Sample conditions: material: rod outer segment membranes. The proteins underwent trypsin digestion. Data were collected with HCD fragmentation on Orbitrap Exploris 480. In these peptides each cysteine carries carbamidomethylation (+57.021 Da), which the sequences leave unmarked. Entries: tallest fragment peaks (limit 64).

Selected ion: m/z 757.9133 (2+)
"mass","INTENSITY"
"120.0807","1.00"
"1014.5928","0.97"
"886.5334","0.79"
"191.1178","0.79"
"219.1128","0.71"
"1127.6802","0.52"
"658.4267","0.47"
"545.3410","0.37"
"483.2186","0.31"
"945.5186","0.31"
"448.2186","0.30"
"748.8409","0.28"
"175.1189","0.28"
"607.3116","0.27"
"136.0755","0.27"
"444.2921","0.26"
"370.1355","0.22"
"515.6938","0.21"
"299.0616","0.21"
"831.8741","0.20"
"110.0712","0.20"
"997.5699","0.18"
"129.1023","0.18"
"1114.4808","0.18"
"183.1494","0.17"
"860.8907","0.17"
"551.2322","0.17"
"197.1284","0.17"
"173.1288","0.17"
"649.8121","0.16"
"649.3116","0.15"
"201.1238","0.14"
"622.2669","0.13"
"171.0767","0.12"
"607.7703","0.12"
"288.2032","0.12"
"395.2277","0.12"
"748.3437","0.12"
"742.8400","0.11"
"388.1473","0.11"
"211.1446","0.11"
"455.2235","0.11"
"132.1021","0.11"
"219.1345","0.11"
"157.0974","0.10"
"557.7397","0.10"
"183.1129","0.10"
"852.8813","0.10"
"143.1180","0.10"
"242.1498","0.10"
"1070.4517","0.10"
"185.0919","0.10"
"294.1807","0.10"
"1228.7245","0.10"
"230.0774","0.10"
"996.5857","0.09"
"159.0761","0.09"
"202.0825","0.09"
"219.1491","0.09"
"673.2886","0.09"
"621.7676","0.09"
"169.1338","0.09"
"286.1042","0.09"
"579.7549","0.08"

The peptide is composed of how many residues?
It has 15 residues.

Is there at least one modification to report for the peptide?
No modifications to list.

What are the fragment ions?
175.1189 y(1)+ +R
288.2032 y(2)+ +L
444.2921 y(4)+ +GV
545.3410 y(5)+ +T
658.4267 y(6)+ +I
886.5334 y(8)+ +EV
1014.5928 y(9)+ +Q
1127.6802 y(10)+ +L
1228.7245 y(11)+ +T
230.0774 b(3)+ +GGD
388.1473 b(5)+ +GT
996.5857 y(9)-H2O+
997.5699 y(9)-NH3+
370.1355 b(5)-H2O+
483.2186 b(6)-H2O+
202.0825 a(3)+

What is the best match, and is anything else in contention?
1. GGDGTLQEVITGVLR	0.99